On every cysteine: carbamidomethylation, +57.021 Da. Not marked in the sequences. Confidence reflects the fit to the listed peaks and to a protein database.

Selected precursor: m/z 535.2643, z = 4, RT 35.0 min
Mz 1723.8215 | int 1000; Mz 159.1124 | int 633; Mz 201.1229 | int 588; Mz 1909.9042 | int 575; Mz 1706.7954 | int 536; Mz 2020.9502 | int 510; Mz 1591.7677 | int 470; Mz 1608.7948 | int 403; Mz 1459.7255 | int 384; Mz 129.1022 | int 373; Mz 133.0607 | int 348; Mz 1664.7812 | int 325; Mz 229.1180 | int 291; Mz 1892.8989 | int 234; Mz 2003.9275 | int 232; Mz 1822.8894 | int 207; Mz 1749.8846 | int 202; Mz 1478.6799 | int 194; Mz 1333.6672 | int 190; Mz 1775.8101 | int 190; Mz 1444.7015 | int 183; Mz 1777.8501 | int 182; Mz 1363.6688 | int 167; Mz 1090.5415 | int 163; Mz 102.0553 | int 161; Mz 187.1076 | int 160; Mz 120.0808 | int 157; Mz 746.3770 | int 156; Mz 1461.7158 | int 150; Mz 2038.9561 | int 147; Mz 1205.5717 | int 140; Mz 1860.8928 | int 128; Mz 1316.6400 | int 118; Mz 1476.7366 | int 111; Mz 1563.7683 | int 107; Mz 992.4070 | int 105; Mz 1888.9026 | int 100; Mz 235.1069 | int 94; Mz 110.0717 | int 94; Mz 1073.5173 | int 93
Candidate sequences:
  VESVDFQKDSEKSRQEIN (very strong, 99%)
PTMs: none | Molecular formula: C89H144N26O35 | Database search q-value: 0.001 | Protein: Serpin B12 (Serpinb12, Q9D7P9) | Organism: Mus musculus | Residues the ladder does not order: S10-K12, S13-E16
Assigned peaks: 133.0607 -> y1, 746.3770 -> y6, 1090.5415 -> y9, 1205.5717 -> y10, 1333.6672 -> y11, 1461.7158 -> y12, 1608.7948 -> y13, 1723.8215 -> y14, 1822.8894 -> y15, 1909.9042 -> y16, 2038.9561 -> y17, 229.1180 -> b2, 1892.8989 -> b16, 1073.5173 -> y9-NH3, 1316.6400 -> y11-NH3, 1444.7015 -> y12-NH3, 1591.7677 -> y13-NH3, 1706.7954 -> y14-NH3, 2020.9502 -> y17-H2O, 201.1229 -> a2, 159.1124 -> internal-SV-CO, 187.1076 -> internal-SV, 102.0553 -> immonium E, 120.0808 -> immonium F

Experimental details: The analysed material came from Mus musculus. Digestion enzyme: none used. Data were collected on Q Exactive.